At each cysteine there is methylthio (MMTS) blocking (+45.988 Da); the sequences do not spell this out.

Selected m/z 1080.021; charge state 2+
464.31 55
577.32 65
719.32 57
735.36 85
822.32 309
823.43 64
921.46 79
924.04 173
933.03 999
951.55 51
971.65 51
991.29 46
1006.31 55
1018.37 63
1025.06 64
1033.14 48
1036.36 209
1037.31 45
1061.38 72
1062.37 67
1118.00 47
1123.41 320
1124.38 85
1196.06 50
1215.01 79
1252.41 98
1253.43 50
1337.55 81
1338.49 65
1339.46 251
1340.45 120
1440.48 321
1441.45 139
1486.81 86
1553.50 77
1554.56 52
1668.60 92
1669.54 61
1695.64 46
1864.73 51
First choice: FFPVDITSESDVSSALTDTK
Estimated confidence: 0.99
Mods: none | Calculated mass: 2158.0318 Da | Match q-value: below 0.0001 | Species: Bemisia tabaci | Precursor neutral mass: 2158.027 Da | Stretches of unproven order: P3-V4, S10-D11, S14-A15, T17-K20
Ion assignments: {"y4": 464.31, "y5 +L": 577.32, "y7 +SA": 735.36, "y8 +S": 822.32, "y9 +V": 921.46, "y11 +SD": 1123.41, "y12 +E": 1252.41, "y13 +S": 1339.46, "y14 +T": 1440.48, "y15 +I": 1553.50, "y16 +D": 1668.60, "y18 +PV": 1864.73, "y18++": 933.03, "y19++ +F": 1006.31, "b6": 719.32, "b12": 1337.55, "b16": 1695.64, "y18-H2O++": 924.04, "b9 or y10": 1036.36, "y8 iso1": 823.43, "y11 iso1": 1124.38, "y12 iso1": 1253.43, "b12 iso1": 1338.49, "y13 iso1": 1340.45, "y14 iso1": 1441.45, "y16 iso1": 1669.54}

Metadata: The sample material stems from Bemisia tabaci. Adults ground in liquid nitrogen, TCA-acetone precipitation, urea solubilisation, DTT reduction, MMTS blocking, trypsin digestion, SPE desalting; nanoLC C18 on LTQ Orbitrap Velos, top-10 DDA, triplicate injections with blanks. Recorded for this sample: material: whole adult insects; medium: cotton seedlings. The proteins were cleaved with trypsin. MS/MS acquired on LTQ Orbitrap Velos. Fragment masses are of low resolution, good to about 0.5 m/z.